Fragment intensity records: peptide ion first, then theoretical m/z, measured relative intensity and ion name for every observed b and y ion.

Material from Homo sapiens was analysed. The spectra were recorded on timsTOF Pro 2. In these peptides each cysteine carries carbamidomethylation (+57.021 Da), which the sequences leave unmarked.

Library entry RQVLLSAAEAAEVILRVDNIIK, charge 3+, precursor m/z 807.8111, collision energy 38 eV
260.20[0.81] = y2, 373.28[0.23] = y3, 384.24[0.34] = b3, 384.74[0.36] = b7^2, 420.26[0.33] = b8^2
484.78[0.23] = b9^2, 487.32[0.56] = y4, 497.32[0.37] = b4, 520.30[0.40] = b10^2, 542.35[0.35] = y9^2
555.82[0.84] = b11^2, 591.88[0.25] = y10^2, 602.35[0.30] = y5, 610.40[0.26] = b5, 620.34[0.47] = b12^2
656.40[0.38] = y11^2, 669.87[0.76] = b13^2, 691.92[0.42] = y12^2, 697.44[0.21] = b6, 701.42[0.25] = y6
726.41[0.27] = b14^2, 727.44[0.51] = y13^2, 768.47[0.25] = b7, 782.96[0.39] = b15^2, 791.96[0.27] = y14^2
827.48[0.30] = y15^2, 839.51[0.40] = b8, 857.52[0.21] = y7, 861.01[0.41] = b16^2, 863.00[0.25] = y16^2
910.54[0.39] = b17^2, 968.05[1.00] = b18^2, 968.55[0.74] = b9, 970.60[0.29] = y8, 1019.60[0.15] = y19^2
1025.08[0.68] = b19^2, 1039.59[0.21] = b10, 1069.13[0.30] = y20^2, 1081.62[0.93] = b20^2, 1083.69[0.32] = y9
1110.63[0.19] = b11, 1133.16[0.15] = y21^2, 1138.16[0.25] = b21^2, 1182.76[0.10] = y10, 1239.67[0.19] = b12
1311.80[0.06] = y11, 1338.74[0.25] = b13, 1382.84[0.10] = y12, 1453.87[0.28] = y13, 1582.92[0.08] = y14

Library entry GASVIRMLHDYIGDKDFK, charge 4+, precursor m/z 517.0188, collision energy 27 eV
294.18[1.00] = y2, 315.17[0.64] = b4, 409.21[0.61] = y3, 411.72[0.62] = y7^2, 483.27[0.74] = b9^2
493.25[0.94] = y8^2, 537.30[0.50] = y4, 540.78[0.55] = b10^2, 550.77[0.74] = y9^2, 619.30[0.59] = y10^2
622.32[0.81] = b11^2, 652.33[0.64] = y5, 709.35[0.77] = y6, 715.39[0.27] = b7, 822.44[0.86] = y7
828.48[0.48] = b8, 985.50[0.49] = y8, 1100.53[0.31] = y9

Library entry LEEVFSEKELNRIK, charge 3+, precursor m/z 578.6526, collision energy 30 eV
243.13[0.32] = b2, 372.18[0.35] = b3, 471.24[0.57] = b4, 481.75[0.46] = b8^2, 530.34[0.25] = y4
558.82[0.40] = y9^2, 618.31[0.19] = b5, 632.36[0.80] = y10^2, 643.42[0.51] = y5, 681.89[0.86] = y11^2
737.88[0.46] = b12^2, 746.41[0.94] = y12^2, 772.47[0.37] = y6, 794.42[0.72] = b13^2, 810.93[1.00] = y13^2
900.56[0.10] = y7, 1029.61[0.36] = y8, 1091.53[0.31] = b9, 1116.64[0.34] = y9, 1263.71[0.13] = y10

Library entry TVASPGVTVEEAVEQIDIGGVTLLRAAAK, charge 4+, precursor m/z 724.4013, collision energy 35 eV
201.12[0.27] = b2, 272.16[0.20] = b3, 359.19[0.18] = b4, 360.22[0.17] = y4, 422.27[0.32] = y8^2
471.81[0.31] = y9^2, 500.32[0.23] = y10^2, 513.27[0.20] = b6, 516.33[0.33] = y5, 528.83[0.58] = y11^2
585.37[0.25] = y12^2, 612.34[0.40] = b7, 629.41[0.27] = y6, 642.89[1.00] = y13^2, 699.43[0.31] = y14^2
713.38[0.32] = b8, 742.49[0.10] = y7, 763.46[0.60] = y15^2, 812.45[0.20] = b9, 827.98[0.80] = y16^2
843.54[0.12] = y8, 877.51[0.50] = y17^2, 913.03[0.50] = y18^2, 941.49[0.27] = b10, 942.61[0.10] = y9
977.55[0.37] = y19^2, 999.63[0.15] = y10, 1042.07[0.35] = y20^2, 1056.65[0.37] = y11, 1070.54[0.11] = b11
1091.61[0.13] = y21^2, 1141.57[0.08] = b12, 1142.13[0.11] = y22^2, 1169.74[0.13] = y12, 1220.18[0.18] = y24^2
1240.64[0.13] = b13, 1268.70[0.14] = y25^2, 1284.76[0.13] = y13, 1397.85[0.09] = y14, 1525.91[0.18] = y15

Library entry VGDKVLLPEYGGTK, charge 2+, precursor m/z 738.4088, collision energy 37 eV
248.16[0.09] = y2, 272.12[0.12] = b3, 305.18[0.04] = y3, 362.20[0.26] = y4, 400.22[0.40] = b4
499.29[0.63] = b5, 525.27[0.22] = y5, 612.37[0.39] = b6, 654.31[0.04] = y6, 725.46[0.40] = b7
751.36[1.00] = y7, 822.51[0.03] = b8, 864.45[0.46] = y8, 951.55[0.08] = b9, 977.53[0.70] = y9
1076.60[0.20] = y10, 1114.61[0.04] = b10, 1204.69[0.03] = y11, 1319.72[0.01] = y12, 1329.70[0.03] = b13